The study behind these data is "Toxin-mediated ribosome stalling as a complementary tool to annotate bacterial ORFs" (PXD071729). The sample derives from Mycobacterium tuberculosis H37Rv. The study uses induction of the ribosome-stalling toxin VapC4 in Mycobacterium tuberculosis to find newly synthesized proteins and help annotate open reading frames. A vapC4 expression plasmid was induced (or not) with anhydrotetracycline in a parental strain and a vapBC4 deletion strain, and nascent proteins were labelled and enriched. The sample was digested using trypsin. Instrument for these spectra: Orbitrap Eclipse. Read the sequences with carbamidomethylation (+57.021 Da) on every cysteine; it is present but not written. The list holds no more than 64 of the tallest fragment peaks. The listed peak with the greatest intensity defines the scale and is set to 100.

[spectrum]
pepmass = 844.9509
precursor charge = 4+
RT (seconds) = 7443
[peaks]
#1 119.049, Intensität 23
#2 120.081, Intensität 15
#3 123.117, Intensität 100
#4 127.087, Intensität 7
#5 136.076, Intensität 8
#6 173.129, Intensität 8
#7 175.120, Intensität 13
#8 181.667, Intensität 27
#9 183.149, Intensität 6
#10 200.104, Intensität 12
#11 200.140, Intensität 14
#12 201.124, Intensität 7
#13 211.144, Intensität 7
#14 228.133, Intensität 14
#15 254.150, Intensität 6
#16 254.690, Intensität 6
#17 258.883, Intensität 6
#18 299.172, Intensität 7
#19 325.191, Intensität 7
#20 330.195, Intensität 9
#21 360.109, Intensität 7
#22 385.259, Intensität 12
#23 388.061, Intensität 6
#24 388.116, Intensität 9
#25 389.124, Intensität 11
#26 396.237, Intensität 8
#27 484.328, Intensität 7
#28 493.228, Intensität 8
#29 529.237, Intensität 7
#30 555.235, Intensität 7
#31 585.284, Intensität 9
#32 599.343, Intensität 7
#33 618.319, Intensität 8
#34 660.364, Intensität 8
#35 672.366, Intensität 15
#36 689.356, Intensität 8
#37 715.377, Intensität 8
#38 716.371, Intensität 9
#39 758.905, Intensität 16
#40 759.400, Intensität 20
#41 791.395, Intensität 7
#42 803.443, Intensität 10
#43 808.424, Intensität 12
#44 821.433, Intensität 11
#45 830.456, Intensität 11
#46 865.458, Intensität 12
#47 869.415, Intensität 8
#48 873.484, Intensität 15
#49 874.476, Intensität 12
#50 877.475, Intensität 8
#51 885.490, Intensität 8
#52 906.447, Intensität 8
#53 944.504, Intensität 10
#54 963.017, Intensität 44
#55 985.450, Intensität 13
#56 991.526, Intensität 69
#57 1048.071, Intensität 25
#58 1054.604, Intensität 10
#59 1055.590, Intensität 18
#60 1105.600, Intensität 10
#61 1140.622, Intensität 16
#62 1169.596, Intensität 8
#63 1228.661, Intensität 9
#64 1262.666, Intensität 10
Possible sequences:
- NLSTDPDELIALLGPVLADRPAFTGQPTDALR (confidence 0.90)
Backbone bonds with an ion: 9 of 31 | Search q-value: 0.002 | Protein match: ESX-3 secretion system protein EccC3 (eccC3, P9WNA9) | Position in protein: 281-312 | Organism: Mycobacterium tuberculosis | Precursor neutral mass: 3375.774 Da
Peak assignments: {"120.081": "imm F", "175.120": "y1", "200.140": "a2", "228.133": "b2", "254.150": "internal-GPV", "672.366": "y6", "715.377": "y13^2", "808.424": "y15^2", "963.017": "y18^2", "985.450": "b9", "991.526": "y19^2", "1048.071": "y20^2"}